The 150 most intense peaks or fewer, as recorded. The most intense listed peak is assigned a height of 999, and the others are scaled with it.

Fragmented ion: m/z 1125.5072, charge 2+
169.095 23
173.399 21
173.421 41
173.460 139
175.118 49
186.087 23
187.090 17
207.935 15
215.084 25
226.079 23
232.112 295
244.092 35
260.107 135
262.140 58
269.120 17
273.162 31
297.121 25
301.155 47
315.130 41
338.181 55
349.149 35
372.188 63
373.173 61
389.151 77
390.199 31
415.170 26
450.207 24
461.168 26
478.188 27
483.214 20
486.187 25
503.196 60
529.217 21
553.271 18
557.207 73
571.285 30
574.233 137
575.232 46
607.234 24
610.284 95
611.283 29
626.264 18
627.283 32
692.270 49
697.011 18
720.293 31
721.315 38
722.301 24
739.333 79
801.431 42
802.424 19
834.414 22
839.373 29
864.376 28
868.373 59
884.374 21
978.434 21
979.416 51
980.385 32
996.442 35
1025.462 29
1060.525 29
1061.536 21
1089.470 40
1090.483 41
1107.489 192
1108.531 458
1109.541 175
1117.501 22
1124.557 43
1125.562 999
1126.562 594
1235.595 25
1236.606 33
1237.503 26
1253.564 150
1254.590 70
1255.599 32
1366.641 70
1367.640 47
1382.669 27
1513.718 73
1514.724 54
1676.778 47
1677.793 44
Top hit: C(cam)VENAYFIKEQEEGYQDK
Confidence: very high, 99%
Other candidates: none close
Modified residues: carbamidomethylation on C1; Chemical formula: C98H144N24O35S; Monoisotopic mass: 2248.9947 Da; Precursor mass error: +2.3 ppm; Share of listed intensity explained: 49%; Backbone bonds with an ion: 14 of 17; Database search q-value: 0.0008; Protein's organism: Fusobacterium nucleatum
Ions assigned:
186.087,internal-NA
232.112,a2
244.092,internal-EN
260.107,b2
262.140,y2
297.121,internal-ENA-18
315.130,internal-ENA
349.149,internal-NAY
372.188,y3-18
373.173,y3-17
389.151,b3
390.199,y3
503.196,b4
553.271,y4
557.207,b5-17
574.233,b5
575.232,b5 iso1
610.284,y5
611.283,y5 iso1
627.283,y10(2+)
721.315,y6-18
722.301,y6-17
739.333,y6
868.373,y7
884.374,b7
978.434,y8-18
979.416,y8-17
996.442,y8
1108.531,b9-17
1109.541,b9-17 iso1
1253.564,y10
1254.590,b10
1255.599,b10 iso1
1366.641,y11
1367.640,y11 iso1
1382.669,b11
1513.718,y12
1514.724,y12 iso1
1676.778,y13
1677.793,y13 iso1

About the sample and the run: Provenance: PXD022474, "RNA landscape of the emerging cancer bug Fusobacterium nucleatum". This sample is of Fusobacterium nucleatum subsp. nucleatum ATCC 23726 origin. Conditions of this sample: strain: ATCC 23726. Enzymatic digestion was performed using trypsin. Acquisition: HCD on Orbitrap Fusion.